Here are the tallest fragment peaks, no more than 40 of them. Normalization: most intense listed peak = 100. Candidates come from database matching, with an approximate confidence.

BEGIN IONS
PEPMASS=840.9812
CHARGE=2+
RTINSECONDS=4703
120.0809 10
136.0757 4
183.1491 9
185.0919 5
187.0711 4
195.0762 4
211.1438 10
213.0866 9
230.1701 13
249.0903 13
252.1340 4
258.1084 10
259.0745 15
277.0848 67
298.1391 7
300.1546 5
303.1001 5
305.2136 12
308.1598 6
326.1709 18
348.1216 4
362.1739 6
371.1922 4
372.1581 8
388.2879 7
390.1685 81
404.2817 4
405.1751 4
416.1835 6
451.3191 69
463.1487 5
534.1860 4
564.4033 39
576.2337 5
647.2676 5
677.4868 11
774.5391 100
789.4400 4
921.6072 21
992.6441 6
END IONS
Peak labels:
120.08 → immonium F
183.15 → internal PL-CO
187.07 → internal DA
211.14 → internal PL
213.09 → b2-CH4SO+
249.09 → a2+
258.11 → internal DAA
259.07 → b2-H2O+
277.08 → b2+
300.15 → internal IDA
305.21 → tag ion
326.17 → b3-CH4SO+
362.17 → a3+
371.19 → internal IDAA
372.16 → b3-H2O+
390.17 → b3+
405.18 → internal DAAF
451.32 → y1+
564.40 → y2+
677.49 → y3+
774.54 → y4+
921.61 → y5+
992.64 → y6+
Top hit: M[Oxidation]ELIDAAFPLLK[TMTpro]
Posterior probability: 99%
PTMs: oxidation on M1 and a TMTpro tag on K12
Formula: C72[13C]7H130N14[15N]2O21S
Calculated mass: 1679.9493 Da
Mass error: -0.8 ppm
Share of listed intensity explained: 85%
Bond coverage: 8 of 11
Order not fixed by the main ion series: M1-E2, I4-A6

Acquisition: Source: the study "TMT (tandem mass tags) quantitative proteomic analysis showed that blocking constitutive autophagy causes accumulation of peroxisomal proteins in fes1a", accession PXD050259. Taxonomy: Arabidopsis thaliana. Sample conditions: material: seedlings; medium: MS solid medium. The protein sample was treated with trypsin for digestion. Spectra from Q Exactive HF, fragmentation method HCD.